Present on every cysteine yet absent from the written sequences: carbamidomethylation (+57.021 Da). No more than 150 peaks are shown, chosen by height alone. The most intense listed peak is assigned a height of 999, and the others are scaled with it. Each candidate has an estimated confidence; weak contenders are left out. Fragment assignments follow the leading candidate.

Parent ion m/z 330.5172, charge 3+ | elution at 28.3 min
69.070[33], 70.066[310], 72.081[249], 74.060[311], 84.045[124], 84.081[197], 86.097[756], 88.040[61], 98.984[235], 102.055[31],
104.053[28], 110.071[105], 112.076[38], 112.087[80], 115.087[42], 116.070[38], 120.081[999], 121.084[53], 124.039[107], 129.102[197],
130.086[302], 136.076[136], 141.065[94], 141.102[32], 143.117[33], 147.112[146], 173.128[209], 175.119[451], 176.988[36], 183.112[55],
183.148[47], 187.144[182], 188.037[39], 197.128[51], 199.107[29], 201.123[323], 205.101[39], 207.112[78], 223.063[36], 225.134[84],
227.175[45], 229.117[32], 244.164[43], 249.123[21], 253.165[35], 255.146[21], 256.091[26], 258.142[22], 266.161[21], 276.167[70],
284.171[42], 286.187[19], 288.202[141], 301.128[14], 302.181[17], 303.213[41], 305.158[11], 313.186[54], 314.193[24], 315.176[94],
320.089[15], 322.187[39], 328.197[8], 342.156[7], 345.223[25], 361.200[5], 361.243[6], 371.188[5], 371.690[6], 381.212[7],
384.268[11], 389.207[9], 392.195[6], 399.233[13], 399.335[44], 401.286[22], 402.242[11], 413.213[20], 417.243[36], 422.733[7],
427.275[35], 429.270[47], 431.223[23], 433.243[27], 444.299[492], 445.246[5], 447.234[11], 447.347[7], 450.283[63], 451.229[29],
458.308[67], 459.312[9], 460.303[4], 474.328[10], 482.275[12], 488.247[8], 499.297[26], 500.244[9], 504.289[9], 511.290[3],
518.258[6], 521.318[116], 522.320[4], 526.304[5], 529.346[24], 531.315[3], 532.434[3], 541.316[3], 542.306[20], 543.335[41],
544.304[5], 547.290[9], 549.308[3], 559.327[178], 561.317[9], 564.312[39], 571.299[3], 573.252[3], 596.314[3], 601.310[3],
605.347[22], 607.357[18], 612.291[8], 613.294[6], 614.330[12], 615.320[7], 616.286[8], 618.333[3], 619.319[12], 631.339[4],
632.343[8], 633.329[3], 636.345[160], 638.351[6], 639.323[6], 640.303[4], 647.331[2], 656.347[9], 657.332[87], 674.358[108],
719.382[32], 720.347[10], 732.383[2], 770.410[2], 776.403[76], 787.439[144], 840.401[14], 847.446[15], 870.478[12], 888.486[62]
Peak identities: 175.12 -> y1; 444.30 -> y3; 559.33 -> y4; 674.36 -> y5; 787.44 -> y6; 888.49 -> y7; 427.28 -> y3-NH3; 541.32 -> y4-H2O; 542.31 -> y4-NH3; 656.35 -> y5-H2O; 657.33 -> y5-NH3; 770.41 -> y6-NH3; 870.48 -> y7-H2O; 74.06 -> a1; 500.24 -> int DDLR; 86.10 -> immonium L/I; 88.04 -> immonium D; 112.09 -> immonium R-NH3
Possible sequences: {"TTIDDLRR": "very strong"}
Elemental formula: C40H72N14O15
Backbone bonds with an ion: 6 of 7
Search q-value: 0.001
Source protein: Putative serine/arginine rich splicing factor (G4VBT2)
Position in protein: 26-33
Species: Schistosoma mansoni
Probable co-eluting peptide: FGM(ox)DAFKR/3 at m/z 329.83, with 303.21 -> y2; 450.28 -> y3; 521.32 -> y4; 636.35 -> y5; 840.40 -> y7

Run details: Sample from Schistosoma mansoni. Recorded for this sample: material: male posterior third (back end); time: adult, 45 days after mouse infection; sex: male. The protease used was trypsin.